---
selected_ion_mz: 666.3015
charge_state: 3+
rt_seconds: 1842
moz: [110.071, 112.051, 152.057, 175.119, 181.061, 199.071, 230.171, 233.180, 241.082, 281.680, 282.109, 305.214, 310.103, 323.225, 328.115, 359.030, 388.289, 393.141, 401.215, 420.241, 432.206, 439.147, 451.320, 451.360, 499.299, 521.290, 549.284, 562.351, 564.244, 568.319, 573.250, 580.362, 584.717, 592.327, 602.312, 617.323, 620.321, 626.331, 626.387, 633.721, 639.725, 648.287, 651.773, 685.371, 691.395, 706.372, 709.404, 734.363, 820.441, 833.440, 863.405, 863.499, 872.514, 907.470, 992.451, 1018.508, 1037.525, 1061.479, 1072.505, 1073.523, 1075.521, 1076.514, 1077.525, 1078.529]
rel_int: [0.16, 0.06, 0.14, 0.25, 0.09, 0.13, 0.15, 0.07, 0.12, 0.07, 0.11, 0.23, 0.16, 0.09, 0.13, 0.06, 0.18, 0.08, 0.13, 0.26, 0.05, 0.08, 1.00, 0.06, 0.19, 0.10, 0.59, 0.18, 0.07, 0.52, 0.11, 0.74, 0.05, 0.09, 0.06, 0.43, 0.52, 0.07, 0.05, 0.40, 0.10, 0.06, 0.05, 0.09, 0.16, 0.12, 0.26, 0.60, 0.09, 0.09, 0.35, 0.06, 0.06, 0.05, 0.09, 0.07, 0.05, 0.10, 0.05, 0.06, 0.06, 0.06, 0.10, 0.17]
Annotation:
| m/z | ion |
|---|---|
| 281.680 | y2-H2O²⁺ |
| 305.214 | cleaved tag |
| 420.241 | b1 |
| 451.320 | y1 |
| 521.290 | a2 |
| 549.284 | b2 |
| 562.351 | y2-H2O |
| 580.362 | y2 |
| 592.327 | a3 |
| 602.312 | b3-H2O |
| 620.321 | b3 |
| 691.395 | y3-H2O |
| 706.372 | a4 |
| 709.404 | y3 |
| 734.363 | b4 |
| 820.441 | y4-H2O |
| 863.405 | b5 |
| 907.470 | y5-H3PO4 |
| 992.451 | b6 |
| 1061.479 | b7-H3PO4 |
Interpretation: [+304.2071]-DEANEES[+79.9663]EEEK[+304.2071]
Assignment confidence: very strong, 99%
Next best: none close
Mods: a TMTpro tag on the N-terminus, phosphorylation on S7 and a TMTpro tag on K11
Elemental formula: C66[13C]14H128N15[15N]4O37P
Error: +1.0 ppm
Share of listed intensity explained: 52%
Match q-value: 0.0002
Taxon: Homo sapiens
Neutral mass: 1995.883 Da
Order not fixed by the main ion series: S7-E8

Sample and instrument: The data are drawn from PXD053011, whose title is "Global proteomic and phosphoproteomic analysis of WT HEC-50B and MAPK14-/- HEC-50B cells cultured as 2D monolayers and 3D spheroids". The origin of the sample is Homo sapiens. Sample details: strain: HEC-50B; material: cells; time: 12 days culture; extract: phosphopeptides (Fe-NTA enrichment); mixed conditions: wild type and MAPK14 knockout, 2D monolayer and 3D spheroid; fraction: 1. Digestion: trypsin. Acquisition: HCD on Orbitrap Exploris 480.